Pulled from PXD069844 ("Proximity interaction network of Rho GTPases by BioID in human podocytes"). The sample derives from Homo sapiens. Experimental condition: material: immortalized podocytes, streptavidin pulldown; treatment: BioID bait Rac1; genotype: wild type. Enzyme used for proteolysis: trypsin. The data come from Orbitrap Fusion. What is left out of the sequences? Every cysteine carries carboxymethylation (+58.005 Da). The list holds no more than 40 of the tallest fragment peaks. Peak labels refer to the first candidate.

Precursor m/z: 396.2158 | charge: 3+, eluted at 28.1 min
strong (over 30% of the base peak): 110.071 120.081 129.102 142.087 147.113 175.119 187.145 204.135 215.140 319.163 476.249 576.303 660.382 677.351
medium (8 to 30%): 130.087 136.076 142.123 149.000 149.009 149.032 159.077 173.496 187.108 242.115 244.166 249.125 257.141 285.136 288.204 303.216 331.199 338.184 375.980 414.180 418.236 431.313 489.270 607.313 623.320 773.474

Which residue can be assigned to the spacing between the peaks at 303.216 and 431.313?
For a gap of 128.097, the match is lysine (K), with residue mass 128.095.

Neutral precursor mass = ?
1185.626 Da = 3 × (m/z − 1.00728).

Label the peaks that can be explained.
y1 at 175.12 | y2 at 303.22 | y3 at 431.31 | y6 at 660.38 | y7 at 773.47 | b2 at 285.14 | b3 at 414.18 | a2 at 257.14 | imm(H) at 110.07 | imm(F) at 120.08

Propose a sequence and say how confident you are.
{"HFELGGDKKR": "confident"}